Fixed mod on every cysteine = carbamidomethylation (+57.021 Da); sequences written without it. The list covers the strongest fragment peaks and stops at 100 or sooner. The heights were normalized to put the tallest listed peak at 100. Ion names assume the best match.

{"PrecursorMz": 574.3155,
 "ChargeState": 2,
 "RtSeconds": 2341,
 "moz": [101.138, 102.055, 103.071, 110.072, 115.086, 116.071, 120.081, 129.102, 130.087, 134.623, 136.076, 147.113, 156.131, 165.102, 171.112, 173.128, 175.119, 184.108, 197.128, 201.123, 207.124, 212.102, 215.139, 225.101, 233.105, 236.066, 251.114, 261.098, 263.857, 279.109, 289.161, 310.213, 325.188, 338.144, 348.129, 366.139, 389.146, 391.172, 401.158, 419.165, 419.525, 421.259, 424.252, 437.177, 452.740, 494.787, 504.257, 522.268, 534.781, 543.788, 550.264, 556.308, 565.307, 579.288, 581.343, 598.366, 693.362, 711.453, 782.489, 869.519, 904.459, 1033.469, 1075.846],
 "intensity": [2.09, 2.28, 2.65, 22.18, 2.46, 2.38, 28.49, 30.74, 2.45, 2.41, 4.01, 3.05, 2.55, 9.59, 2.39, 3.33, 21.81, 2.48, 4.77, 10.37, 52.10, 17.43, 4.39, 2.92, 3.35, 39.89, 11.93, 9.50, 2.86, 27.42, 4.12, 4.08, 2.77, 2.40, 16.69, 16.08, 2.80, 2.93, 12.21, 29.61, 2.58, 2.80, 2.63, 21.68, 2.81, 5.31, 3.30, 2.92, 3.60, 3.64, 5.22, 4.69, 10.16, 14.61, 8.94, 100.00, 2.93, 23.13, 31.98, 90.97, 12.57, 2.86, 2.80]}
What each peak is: immonium H 110.072; y1 175.119; PV internal 197.128; a2 251.114; b2-H2O 261.098; b2 279.109; y2 289.161; IPV internal 310.213; a3 338.144; b3-H2O 348.129; b3 366.139; b4-H2O 419.165; PVIN internal 424.252; b4 437.177; y9-H2O++ 494.787; a5 522.268; b5 550.264; prec-H2O++ 565.307; y5-NH3 581.343; y5 598.366; y6 711.453; y7 782.489; y8 869.519
Candidates, best first: {"[Delta:H(2)C(2)]-DHSAIPVINR": "85%", "none of these": "15%"}
Mods: an acetaldehyde adduct on the N-terminus
Calculated monoisotopic mass: 1146.6146 Da
Intensity explained: 60%
Backbone bonds with an ion: 6 of 9
Protein match: Aminopeptidase N (ANPEP, P15144)
Location: 649-658
Measured neutral mass: 1146.616 Da
Order not shown by the fragments: D1-H2, P6-I8

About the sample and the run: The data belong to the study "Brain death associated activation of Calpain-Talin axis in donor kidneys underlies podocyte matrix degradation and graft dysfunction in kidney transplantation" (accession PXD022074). The sample originates from Homo sapiens. Experimental condition: run type: fraction series; material: kidney cortex biopsy, pooled; fraction: gel slice 06. Digestion enzyme: trypsin. Measured on Q Exactive HF.